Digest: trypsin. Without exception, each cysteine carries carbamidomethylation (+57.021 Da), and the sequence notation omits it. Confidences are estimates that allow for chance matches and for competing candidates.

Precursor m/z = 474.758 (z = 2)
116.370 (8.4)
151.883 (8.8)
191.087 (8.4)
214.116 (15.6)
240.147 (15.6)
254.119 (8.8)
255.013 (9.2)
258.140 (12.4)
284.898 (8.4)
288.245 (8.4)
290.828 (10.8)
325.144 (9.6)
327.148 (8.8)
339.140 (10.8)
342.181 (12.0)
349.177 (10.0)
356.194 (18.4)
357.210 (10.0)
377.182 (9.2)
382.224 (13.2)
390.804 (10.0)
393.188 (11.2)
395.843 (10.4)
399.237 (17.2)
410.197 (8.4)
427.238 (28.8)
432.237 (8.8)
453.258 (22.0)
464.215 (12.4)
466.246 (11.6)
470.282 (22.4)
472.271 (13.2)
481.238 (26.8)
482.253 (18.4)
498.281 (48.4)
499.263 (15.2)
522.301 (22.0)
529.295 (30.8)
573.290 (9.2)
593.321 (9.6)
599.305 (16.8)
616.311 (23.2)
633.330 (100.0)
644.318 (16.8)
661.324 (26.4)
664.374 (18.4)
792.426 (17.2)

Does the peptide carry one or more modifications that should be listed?
None to report.

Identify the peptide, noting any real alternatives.
RQAAAYIR
Posterior probability: 0.90

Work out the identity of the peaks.
b5 at 498.281, b4 at 427.238, a5 at 470.282, y4 at 522.301, y6 at 664.374, y7 at 792.426, b6-NH3 at 644.318

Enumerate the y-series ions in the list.
y4, y6 and y7.

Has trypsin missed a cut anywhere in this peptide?
missed=1; after R1.